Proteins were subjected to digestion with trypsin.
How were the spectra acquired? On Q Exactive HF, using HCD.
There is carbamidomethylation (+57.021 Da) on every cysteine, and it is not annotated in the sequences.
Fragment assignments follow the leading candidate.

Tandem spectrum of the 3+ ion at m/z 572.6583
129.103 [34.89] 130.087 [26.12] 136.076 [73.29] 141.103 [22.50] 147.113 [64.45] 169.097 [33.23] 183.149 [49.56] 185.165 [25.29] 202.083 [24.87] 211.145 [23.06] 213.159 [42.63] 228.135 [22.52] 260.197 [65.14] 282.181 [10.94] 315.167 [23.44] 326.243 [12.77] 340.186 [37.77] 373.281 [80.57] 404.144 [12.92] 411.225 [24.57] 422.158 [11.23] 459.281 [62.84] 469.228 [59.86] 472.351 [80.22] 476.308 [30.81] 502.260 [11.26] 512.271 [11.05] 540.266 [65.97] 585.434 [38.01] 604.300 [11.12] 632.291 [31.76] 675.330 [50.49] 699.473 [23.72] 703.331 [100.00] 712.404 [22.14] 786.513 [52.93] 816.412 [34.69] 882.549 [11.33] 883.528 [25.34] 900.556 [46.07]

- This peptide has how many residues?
  The peptide has 15 residues.

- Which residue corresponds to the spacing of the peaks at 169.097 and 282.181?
  Gap: 113.084 | Match: leucine or isoleucine (L/I) | Residue mass: 113.084

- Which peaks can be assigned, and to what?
  b6	703.331
y3	373.281
y4	472.351
Y immonium	136.076
b5	540.266
y2	260.197
y1	147.113
PIEE internal	469.228
y7	786.513
PI-28 internal	183.149
y8	900.556
IV internal	213.159
y5	585.434
PIE internal	340.186
y1-18	129.103
b7	816.412
b2	169.097
PIEEY internal	632.291
y1-17	130.087
y8-17	883.528
IV-28 internal	185.165
NS internal	202.083
b4	411.225
y6	699.473
LNS internal	315.167
PI internal	211.145
LN internal	228.135
a2	141.103
EEY-18 internal	404.144
IVL internal	326.243
y8-18	882.549
EEY internal	422.158
a5	512.271
b3	282.181

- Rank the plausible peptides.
  APIEEYLNSNIVLLK (0.99)

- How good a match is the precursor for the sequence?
  m/z calculated: 572.6575. Resulting error: +1.5 ppm.

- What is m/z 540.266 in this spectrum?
  m/z 540.266 is identified as b5, representing the first 5 residues (APIEE), charge 1+.

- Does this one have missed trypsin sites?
  No missed sites.